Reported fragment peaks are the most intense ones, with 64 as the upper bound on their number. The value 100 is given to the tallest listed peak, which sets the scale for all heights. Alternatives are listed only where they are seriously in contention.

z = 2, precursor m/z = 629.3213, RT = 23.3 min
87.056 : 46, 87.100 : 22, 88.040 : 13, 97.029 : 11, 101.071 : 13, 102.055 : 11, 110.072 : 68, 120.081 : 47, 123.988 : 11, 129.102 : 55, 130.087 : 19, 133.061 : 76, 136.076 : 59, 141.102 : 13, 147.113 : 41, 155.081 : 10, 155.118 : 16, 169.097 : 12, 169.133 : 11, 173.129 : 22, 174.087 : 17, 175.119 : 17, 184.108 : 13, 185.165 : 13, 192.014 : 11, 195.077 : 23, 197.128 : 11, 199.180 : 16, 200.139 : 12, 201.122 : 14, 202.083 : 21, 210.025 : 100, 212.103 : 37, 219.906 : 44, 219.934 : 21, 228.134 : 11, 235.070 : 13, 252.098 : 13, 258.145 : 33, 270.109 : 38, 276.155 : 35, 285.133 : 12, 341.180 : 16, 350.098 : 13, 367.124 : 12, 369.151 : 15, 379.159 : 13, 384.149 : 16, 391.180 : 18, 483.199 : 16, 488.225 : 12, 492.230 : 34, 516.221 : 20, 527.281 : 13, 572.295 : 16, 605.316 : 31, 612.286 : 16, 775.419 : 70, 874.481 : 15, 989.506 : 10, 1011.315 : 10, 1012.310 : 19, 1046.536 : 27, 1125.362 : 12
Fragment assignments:
| m/z | ion |
|---|---|
| 147.11 | y1 |
| 276.16 | y2 |
| 391.18 | y3 |
| 492.23 | y4 |
| 605.32 | y5 |
| 775.42 | y7 |
| 874.48 | y8 |
| 989.51 | y9 |
| 1046.54 | y10 |
| 572.30 | y11++ |
| 212.10 | b2 |
| 384.15 | b4 |
| 129.10 | y1-H2O |
| 130.09 | y1-NH3 |
| 258.15 | y2-H2O |
| 195.08 | b2-NH3 |
| 252.10 | b3-NH3 |
| 367.12 | b4-NH3 |
| 87.06 | a1 |
| 184.11 | a2 |
| 270.11 | int. PGD |
| 88.04 | Imm-D |
| 102.06 | Imm-E |
Interpretation: NPGDVGLLTDEK (secure)
Matched intensity: 41% | Bond coverage: 10 of 11 | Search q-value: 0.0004 | Protein match: CCAAT-box DNA binding protein subunit B (PF3D7_0618000, C6KT20) | Position in protein: 636-647 | Species: Plasmodium falciparum | Observed mass: 1256.628 Da | Residues whose order the peaks leave open: G6-L7

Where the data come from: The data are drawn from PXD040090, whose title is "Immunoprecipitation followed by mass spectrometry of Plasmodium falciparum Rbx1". Taxon: Plasmodium falciparum 3D7. Sample conditions: treatment: Myc-Trap immunoprecipitation; extract: anti-Myc immunoprecipitate eluate. Protease used: trypsin. Setup: Q Exactive HF, HCD.